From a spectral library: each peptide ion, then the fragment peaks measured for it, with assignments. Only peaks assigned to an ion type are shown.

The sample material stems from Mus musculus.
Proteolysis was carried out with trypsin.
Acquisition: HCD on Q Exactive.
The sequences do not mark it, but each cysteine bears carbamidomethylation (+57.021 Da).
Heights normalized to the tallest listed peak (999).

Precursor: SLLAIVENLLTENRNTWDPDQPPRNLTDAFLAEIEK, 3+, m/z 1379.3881
314.173 = 10 int(LAE)
314.207 = 73 b3
367.235 = 30 b4-H2O
385.245 = 122 b4
389.240 = 97 y3
470.335 = 19 a5
480.319 = 26 b5-H2O
498.329 = 43 b5
500.272 = 11 y4-H2O
518.282 = 64 y4
589.321 = 58 y5
597.397 = 25 b6
702.403 = 28 y6
840.485 = 18 b8
849.464 = 29 y7
857.464 = 96 y15²⁺
912.492 = 46 y16-H2O²⁺
912.983 = 158 y16-NH3²⁺
920.511 = 157 y8
921.495 = 587 y16²⁺
953.569 = 31 b9
1019.015 = 23 y18-NH3²⁺
1027.534 = 999 y18²⁺
1085.042 = 24 y19²⁺
1312.682 = 18 y34³⁺
1373.374 = 44 precursor-H2O³⁺
1373.709 = 142 precursor-NH3³⁺
1420.715 = 33 y24²⁺
1526.758 = 11 y26-H2O²⁺
1535.771 = 21 y26²⁺
1608.825 = 143 b28²⁺
1644.339 = 29 b29²⁺
1695.893 = 21 y15-H2O
1696.896 = 24 y15-NH3
1697.336 = 18 y29-NH3²⁺
1705.862 = 35 y29²⁺
1713.917 = 25 y15
1717.876 = 48 b30²⁺
1761.388 = 17 y30-H2O²⁺
1770.380 = 51 y30²⁺
1774.424 = 41 b31²⁺
1809.937 = 54 b32²⁺
1819.914 = 55 y31²⁺
1824.958 = 19 y16-NH3
1841.990 = 23 y16
1865.953 = 16 b33-NH3²⁺
1874.455 = 105 b33²⁺
1911.959 = 23 y33²⁺
1931.001 = 57 b34²⁺
1995.512 = 58 b35²⁺
2054.078 = 51 y18
2083.100 = 624 b18
2295.176 = 269 b20
Posterior probability: 99%

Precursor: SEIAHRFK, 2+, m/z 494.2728
84.045 = 12 immonium E-H2O
84.082 = 113 immonium K-NH3
86.097 = 654 immonium L/I
101.108 = 12 immonium K
102.056 = 24 immonium E
110.072 = 86 immonium H
120.081 = 23 immonium F
129.103 = 193 y1-H2O
130.087 = 48 y1-NH3
147.113 = 105 y1
157.134 = 34 int(IA-CO)
185.129 = 36 int(IA)
189.087 = 482 a2
199.072 = 11 b2-H2O
217.082 = 999 b2
302.171 = 23 a3
322.188 = 89 int(IAH)
329.693 = 217 y5²⁺
330.165 = 189 b3
347.684 = 40 b6²⁺
365.207 = 10 int(AHR)
377.719 = 13 y6-NH3²⁺
386.236 = 656 y6²⁺
401.205 = 32 b4
421.220 = 36 b7²⁺
441.752 = 70 y7-H2O²⁺
450.284 = 167 y3
450.758 = 99 y7²⁺
478.287 = 12 int(IAHR)
485.269 = 135 precursor-H2O²⁺
510.267 = 29 a5
538.263 = 25 b5
569.331 = 28 y4-H2O
570.317 = 27 y4-NH3
587.342 = 440 y4
641.356 = 38 y5-NH3
658.380 = 714 y5
694.361 = 55 b6
754.433 = 31 y6-NH3
771.465 = 312 y6
841.433 = 19 b7
Posterior probability: 99%

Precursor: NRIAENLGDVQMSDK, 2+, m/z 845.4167
129.102 = 497 y1-H2O
130.086 = 196 y1-NH3
147.113 = 555 y1
262.141 = 206 y2
271.151 = 142 b2
349.173 = 515 y3
480.213 = 539 y4
584.319 = 142 b5
591.249 = 121 y5-NH3
707.338 = 555 y6
811.437 = 145 b7
836.401 = 135 precursor-H2O²⁺
836.911 = 999 precursor-NH3²⁺
879.383 = 141 y8
983.485 = 909 b9
1082.562 = 248 b10
1210.618 = 592 b11
1341.671 = 140 b12
1428.670 = 128 b13
1543.734 = 202 b14
Posterior probability: 99%

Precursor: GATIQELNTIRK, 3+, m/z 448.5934
101.072 = 723 a2
102.056 = 67 immonium E
129.066 = 273 b2
129.103 = 128 y1-H2O
130.087 = 112 y1-NH3
145.098 = 33 int(AT-CO)
147.113 = 138 y1
173.093 = 36 int(AT)
187.144 = 870 int(TI-CO)
197.129 = 137 int(TI-H2O)
212.103 = 166 b3-H2O
215.139 = 255 int(TI)
225.124 = 54 int(EL-H2O)
228.135 = 40 int(LN)
230.113 = 220 b3
240.099 = 53 int(QE-H2O)
242.151 = 122 int(IQ)
243.133 = 47 int(EL)
258.108 = 133 int(QE)
259.176 = 44 y4²⁺
303.214 = 100 y2
316.198 = 56 y5²⁺
325.188 = 110 b4-H2O
343.197 = 54 b4
364.229 = 33 y6-NH3²⁺
371.195 = 71 int(IQE)
372.740 = 101 y6²⁺
416.299 = 130 y3
437.262 = 118 y7²⁺
442.590 = 128 precursor-H2O³⁺
453.243 = 48 b5-H2O
454.233 = 34 b5-NH3
492.286 = 638 y8-H2O²⁺
492.780 = 999 y8-NH3²⁺
501.291 = 600 y8²⁺
517.348 = 251 y4
557.833 = 342 y9²⁺
582.288 = 165 b6-H2O
599.351 = 32 y10-H2O²⁺
608.357 = 263 y10²⁺
614.364 = 142 y5-NH3
631.389 = 462 y5
695.376 = 38 b7-H2O
727.441 = 37 y6-NH3
744.473 = 257 y6
873.515 = 318 y7
984.547 = 57 y8-NH3
1001.576 = 265 y8
Posterior probability: 99%

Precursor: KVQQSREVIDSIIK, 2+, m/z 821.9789
129.103 = 456 y1-H2O
130.086 = 182 y1-NH3
147.113 = 374 y1
201.124 = 54 int(SI)
242.187 = 47 y2-H2O
260.197 = 529 y2
373.285 = 65 y3
460.314 = 934 y4
575.341 = 54 y5
592.326 = 162 b10²⁺
626.838 = 261 b11-H2O²⁺
627.332 = 54 b11-NH3²⁺
635.841 = 761 b11²⁺
683.382 = 597 b12-H2O²⁺
683.875 = 327 b12-NH3²⁺
692.384 = 999 b12²⁺
708.405 = 96 y12²⁺
739.915 = 153 b13-H2O²⁺
748.924 = 751 b13²⁺
757.933 = 222 y13²⁺
1183.646 = 941 b10
1270.679 = 82 b11
1383.754 = 376 b12
1497.827 = 62 y13-NH3
Posterior probability: 99%